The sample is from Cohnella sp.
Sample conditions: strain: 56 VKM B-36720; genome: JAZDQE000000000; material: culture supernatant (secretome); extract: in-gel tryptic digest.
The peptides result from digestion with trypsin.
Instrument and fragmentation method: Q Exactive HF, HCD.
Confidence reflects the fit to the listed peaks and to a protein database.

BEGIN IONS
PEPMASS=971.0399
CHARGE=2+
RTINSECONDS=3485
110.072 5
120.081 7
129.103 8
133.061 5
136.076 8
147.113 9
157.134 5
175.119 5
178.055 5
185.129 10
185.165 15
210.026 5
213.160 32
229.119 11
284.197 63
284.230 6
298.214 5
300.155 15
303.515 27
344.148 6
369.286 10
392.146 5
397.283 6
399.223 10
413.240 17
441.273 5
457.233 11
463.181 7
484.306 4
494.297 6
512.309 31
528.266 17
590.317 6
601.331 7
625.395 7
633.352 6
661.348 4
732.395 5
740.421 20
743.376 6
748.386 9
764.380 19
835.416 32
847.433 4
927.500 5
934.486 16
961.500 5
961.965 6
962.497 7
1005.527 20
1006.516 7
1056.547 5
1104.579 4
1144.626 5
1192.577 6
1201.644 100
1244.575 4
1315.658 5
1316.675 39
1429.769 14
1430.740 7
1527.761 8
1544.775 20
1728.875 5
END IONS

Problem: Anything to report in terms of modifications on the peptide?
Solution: No reportable modification.

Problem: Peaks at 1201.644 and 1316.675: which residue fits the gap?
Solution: A gap of 115.031 fits aspartate (D), residue mass 115.027.

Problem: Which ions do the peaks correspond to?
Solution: {"129.10": "y1-H2O", "147.11": "y1", "157.13": "int LA-CO", "185.13": "int LA", "185.17": "a2", "213.16": "b2", "229.12": "int LD", "284.20": "b3", "298.21": "int LAL", "300.16": "int ALD", "344.15": "int DLD", "369.29": "a4", "397.28": "b4", "413.24": "int LALD", "457.23": "int LDLD", "494.30": "b5-H2O", "512.31": "b5", "590.32": "y5", "601.33": "y12++", "625.40": "b6", "661.35": "y6", "740.42": "b7", "748.39": "y7", "764.38": "y15-NH3++", "835.42": "y8", "934.49": "y9", "1005.53": "y10", "1201.64": "y12", "1316.68": "y13", "1429.77": "y14", "1527.76": "y15-NH3", "1544.78": "y15"}

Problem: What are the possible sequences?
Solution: VLALDLDPVAVSSATENVK
How sure: very high, 99%

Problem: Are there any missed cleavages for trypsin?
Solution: Zero.

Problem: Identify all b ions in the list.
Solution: b2, b3, b4, b5, b6 and b7.

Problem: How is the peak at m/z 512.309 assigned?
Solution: The annotation at m/z 512.309 is b5, which stands for the first 5 residues (VLALD), charge 1+.